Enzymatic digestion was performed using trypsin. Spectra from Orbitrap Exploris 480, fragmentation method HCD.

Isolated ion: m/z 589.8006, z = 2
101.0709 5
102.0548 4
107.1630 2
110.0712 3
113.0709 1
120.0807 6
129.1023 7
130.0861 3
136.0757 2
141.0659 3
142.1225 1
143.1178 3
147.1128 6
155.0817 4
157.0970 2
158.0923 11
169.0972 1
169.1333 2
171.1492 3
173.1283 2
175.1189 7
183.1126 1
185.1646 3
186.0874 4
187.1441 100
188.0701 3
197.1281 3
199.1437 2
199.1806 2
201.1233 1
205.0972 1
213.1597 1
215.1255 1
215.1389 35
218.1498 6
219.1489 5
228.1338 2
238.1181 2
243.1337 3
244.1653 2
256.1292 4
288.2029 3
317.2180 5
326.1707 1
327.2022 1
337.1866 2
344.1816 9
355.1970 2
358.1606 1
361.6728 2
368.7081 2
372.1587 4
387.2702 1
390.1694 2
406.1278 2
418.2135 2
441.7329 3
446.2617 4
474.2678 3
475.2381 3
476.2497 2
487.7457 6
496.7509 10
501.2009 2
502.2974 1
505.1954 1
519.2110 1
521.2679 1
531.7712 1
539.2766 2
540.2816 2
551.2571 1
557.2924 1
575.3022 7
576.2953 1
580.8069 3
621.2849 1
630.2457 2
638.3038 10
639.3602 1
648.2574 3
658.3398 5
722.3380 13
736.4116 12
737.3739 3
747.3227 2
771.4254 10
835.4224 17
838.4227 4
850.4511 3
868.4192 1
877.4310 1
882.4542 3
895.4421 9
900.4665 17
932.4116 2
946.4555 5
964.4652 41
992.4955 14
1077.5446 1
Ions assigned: y1 147.11, y2 218.15, y3 317.22, y4 446.26, y5 575.30, y6 722.34, y6(2+) 361.67, y7 835.42, y7(2+) 418.21, y8 964.47, y9 1077.54, y9(2+) 539.28, b2 215.14, b3 344.18, y1-18 129.10, y1-17 130.09, y2-17 201.12, y5-18 557.29, y6-64 658.34, y7-64 771.43, y8-64 900.47, y8-18 946.46, b2-18 197.13, b3-18 326.17, a2 187.14, LE internal 243.13, EEV internal 358.16, ELM[Oxidation]-18 internal 372.16, ELM[Oxidation] internal 390.17, M[Oxidation]EE internal 406.13, M[Oxidation]EEV internal 505.20, ELM[Oxidation]E internal 519.21, imm. E 102.05
Proposed peptide: TLELM[Oxidation]EEVAK (0.99)
Chemical formula: C50H87N11O19S
Calculated monoisotopic mass: 1177.5900 Da
Precursor mass error: -2.9 ppm
Matched intensity: 60%
Bonds covered: 9 of 9
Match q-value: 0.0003
Precursor neutral mass: 1177.587 Da
Residues whose order the peaks leave open: none